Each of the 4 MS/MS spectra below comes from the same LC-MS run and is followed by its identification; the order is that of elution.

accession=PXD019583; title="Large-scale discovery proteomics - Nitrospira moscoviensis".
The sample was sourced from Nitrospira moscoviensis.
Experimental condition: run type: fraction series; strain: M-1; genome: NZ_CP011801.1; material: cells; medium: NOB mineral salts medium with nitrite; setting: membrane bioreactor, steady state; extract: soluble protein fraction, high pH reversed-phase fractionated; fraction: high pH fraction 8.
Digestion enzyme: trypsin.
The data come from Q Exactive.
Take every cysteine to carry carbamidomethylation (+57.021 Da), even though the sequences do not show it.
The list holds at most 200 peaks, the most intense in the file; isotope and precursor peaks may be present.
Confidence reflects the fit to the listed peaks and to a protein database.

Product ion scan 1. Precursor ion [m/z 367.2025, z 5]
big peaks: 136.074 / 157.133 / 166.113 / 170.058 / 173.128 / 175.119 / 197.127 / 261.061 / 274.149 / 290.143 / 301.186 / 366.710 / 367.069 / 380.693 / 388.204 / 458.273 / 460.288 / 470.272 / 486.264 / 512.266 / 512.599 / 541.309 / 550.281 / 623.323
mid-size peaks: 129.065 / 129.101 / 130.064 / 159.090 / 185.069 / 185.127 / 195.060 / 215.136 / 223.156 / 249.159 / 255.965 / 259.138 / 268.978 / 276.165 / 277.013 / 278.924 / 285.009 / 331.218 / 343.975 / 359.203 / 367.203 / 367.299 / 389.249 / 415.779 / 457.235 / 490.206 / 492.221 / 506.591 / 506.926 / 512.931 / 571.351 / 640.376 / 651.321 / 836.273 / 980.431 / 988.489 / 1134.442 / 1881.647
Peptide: IALSLREHHLDTDRR, 90%
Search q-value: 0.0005
From protein: Small ribosomal subunit protein bS1 (rpsA, A0A0K2G782)
Measured neutral mass: 1830.976 Da
Ion assignments:
- 157.133: a2
- 166.113: y2++
- 175.119: y1
- 185.127: b2
- 259.138: y6+++
- 274.149: y4++
- 331.218: y2
- 367.203: parent^5
- 388.204: y6++
- 486.264: internal-SLRE
- 512.266: y12+++
- 512.599: y12+++ iso1
- 512.931: y12+++ iso2

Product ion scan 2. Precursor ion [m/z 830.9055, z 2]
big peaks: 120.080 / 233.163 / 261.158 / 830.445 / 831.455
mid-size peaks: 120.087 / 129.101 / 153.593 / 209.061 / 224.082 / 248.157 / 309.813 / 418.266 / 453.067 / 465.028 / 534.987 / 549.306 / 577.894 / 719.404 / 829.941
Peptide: FIACTTTM(ox)GLMGITK, 90%
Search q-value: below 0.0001
From protein: Peroxiredoxin family protein (NITMOv2_4518, A0A0K2GJU5)
Measured neutral mass: 1659.796 Da
Ion assignments:
- 120.080: imm(F)
- 129.101: y1-H2O
- 233.163: a2
- 248.157: y2
- 261.158: b2
- 418.266: y4
- 549.306: y5
- 719.404: y7

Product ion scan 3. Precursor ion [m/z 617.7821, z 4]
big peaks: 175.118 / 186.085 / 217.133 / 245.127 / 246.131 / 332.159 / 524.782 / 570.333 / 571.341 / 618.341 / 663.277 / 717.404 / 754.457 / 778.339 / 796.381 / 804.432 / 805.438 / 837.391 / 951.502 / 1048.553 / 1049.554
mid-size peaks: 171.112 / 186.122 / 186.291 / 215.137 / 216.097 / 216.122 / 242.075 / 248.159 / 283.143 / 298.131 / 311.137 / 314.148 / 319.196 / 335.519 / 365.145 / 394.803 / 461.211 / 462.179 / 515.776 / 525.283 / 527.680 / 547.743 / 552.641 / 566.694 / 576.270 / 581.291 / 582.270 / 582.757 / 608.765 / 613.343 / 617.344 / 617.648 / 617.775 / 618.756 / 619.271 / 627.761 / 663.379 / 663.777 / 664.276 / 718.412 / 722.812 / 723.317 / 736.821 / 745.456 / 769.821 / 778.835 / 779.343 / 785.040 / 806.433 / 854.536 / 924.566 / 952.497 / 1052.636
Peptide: EIWDRHPCCAFTVSQDFATK, 90%
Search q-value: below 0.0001
From protein: Putative nitrate ABC transporter, nitrate binding protein NrtA (NITMOv2_1271, A0A0K2GA00)
Measured neutral mass: 2467.099 Da
Ion assignments:
- 215.137: a2
- 248.159: y2
- 319.196: y3
- 547.743: b8++
- 581.291: y5
- 627.761: b9++
- 663.277: b10++
- 663.777: b10++ iso1
- 664.276: b10++ iso2
- 736.821: b11++
- 778.339: b12-H2O++
- 778.835: b12-H2O++ iso1
- 779.343: b12-H2O++ iso2
- 796.381: y7
- 837.391: b6

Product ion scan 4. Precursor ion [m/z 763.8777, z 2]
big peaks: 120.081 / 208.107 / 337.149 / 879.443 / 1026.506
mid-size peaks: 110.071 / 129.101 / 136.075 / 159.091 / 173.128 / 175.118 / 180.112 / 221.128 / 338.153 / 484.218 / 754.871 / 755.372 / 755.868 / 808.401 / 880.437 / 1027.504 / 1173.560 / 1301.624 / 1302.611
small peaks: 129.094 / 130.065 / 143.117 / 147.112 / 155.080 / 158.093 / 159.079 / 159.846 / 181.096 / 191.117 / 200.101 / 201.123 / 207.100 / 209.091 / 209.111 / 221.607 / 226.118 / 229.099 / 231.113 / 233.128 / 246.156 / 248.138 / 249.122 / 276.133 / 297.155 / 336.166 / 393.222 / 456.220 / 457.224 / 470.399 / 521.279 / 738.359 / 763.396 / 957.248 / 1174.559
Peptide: QPQFFATWQFAR, 99%
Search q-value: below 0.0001
From protein: DUF1207 domain-containing protein (NITMOv2_3970, A0A0K2GHL1)
Measured neutral mass: 1525.741 Da
Ion assignments:
- 120.081: imm(F)
- 158.093: y1-NH3
- 159.091: imm(W)
- 175.118: y1
- 208.107: b2-H2O
- 209.091: b2-NH3
- 209.111: b2-H2O iso1
- 226.118: b2
- 246.156: y2
- 248.138: internal-QF-CO
- 276.133: internal-QF
- 336.166: b3-H2O
- 337.149: b3-NH3
- 338.153: b3-NH3 iso1
- 393.222: y3
- 484.218: b4-NH3
- 521.279: y4
- 754.871: parent-H2O++
- 755.372: parent-H2O++ iso1
- 755.868: parent-H2O++ iso2
- 808.401: y6
- 879.443: y7
- 1026.506: y8
- 1027.504: y8 iso1
- 1173.560: y9
- 1174.559: y9 iso1
- 1301.624: y10